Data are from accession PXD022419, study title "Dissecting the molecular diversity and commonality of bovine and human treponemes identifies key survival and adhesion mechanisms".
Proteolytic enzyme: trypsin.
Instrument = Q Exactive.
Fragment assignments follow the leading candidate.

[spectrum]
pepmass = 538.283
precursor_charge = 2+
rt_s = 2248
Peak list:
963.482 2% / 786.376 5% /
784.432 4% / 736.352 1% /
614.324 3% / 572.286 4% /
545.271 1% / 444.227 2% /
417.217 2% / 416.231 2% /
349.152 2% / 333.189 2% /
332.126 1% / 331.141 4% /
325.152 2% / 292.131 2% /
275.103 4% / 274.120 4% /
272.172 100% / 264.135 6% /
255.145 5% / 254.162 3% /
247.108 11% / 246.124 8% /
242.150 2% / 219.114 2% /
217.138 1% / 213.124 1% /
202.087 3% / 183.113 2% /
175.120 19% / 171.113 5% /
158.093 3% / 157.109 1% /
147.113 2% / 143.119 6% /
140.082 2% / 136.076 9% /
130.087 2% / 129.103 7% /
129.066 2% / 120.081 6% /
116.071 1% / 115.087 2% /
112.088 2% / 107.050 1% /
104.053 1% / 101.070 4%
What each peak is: 175.120 -> y1; 272.172 -> y2; 614.324 -> y5; 784.432 -> y7; 292.131 -> b2; 349.152 -> b3; 157.109 -> y1-18; 158.093 -> y1-17; 254.162 -> y2-18; 255.145 -> y2-17; 274.120 -> b2-18; 275.103 -> b2-17; 331.141 -> b3-18; 332.126 -> b3-17; 444.227 -> b4-18; 572.286 -> b5-18; 786.376 -> b7-18; 101.070 -> a1; 264.135 -> a2; 143.119 -> GL-28 internal; 171.113 -> GL internal; 242.150 -> LQ internal; 112.088 -> imm(R-17); 136.076 -> imm(Y)
Likeliest peptide: QYGLQVDPR 0.99
Modified residues: none | Molecular formula: C47H74N14O15 | Backbone bonds with an ion: 5 of 8 | Source protein: ABC transporter ATP-binding protein (yufO, A0A0B7GZ56) | Protein positions: 131-139 | Precursor neutral mass: 1074.551 Da | Order not fixed by the main ion series: Q1-Y2, Q5-D7